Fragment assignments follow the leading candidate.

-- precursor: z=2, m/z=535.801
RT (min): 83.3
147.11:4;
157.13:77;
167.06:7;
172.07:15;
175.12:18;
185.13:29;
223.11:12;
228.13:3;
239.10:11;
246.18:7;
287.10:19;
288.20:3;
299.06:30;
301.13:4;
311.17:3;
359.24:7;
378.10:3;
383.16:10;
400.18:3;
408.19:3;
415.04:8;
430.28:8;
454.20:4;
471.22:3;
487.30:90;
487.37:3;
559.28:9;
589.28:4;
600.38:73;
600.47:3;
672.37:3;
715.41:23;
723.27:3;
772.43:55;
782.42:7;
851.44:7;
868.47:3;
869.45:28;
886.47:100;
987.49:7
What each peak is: 157.13 = a2, 172.07 = NG internal, 175.12 = y1, 185.13 = b2, 228.13 = LN internal, 287.10 = NGD internal, 288.20 = y2, 359.24 = y3, 400.18 = LNGD internal, 430.28 = y4, 454.20 = b5-17, 471.22 = b5, 487.30 = y5, 600.38 = y6, 715.41 = y7, 772.43 = y8, 869.45 = y9-17, 886.47 = y9
Leading candidate: ALNGDIGAALR 0.99
Modified residues: none
Calculated mass: 1069.5880 Da
Matched intensity: 79%
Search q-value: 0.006
From protein: HTH OST-type domain-containing protein (MMINT_00950, R9T443)
Residues: 196-206
Measured neutral mass: 1069.587 Da
Termini: one end was not made by the enzyme
Order taken from the database: A1-L2

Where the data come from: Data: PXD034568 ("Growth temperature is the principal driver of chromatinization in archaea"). Conditions of this sample: organism: Methanomassiliicoccus luminyensis; strain: DSM 25720; material: cells; extract: whole cell extract; time: 10 days growth. Digestion: trypsin. Data were collected with HCD fragmentation on Q Exactive.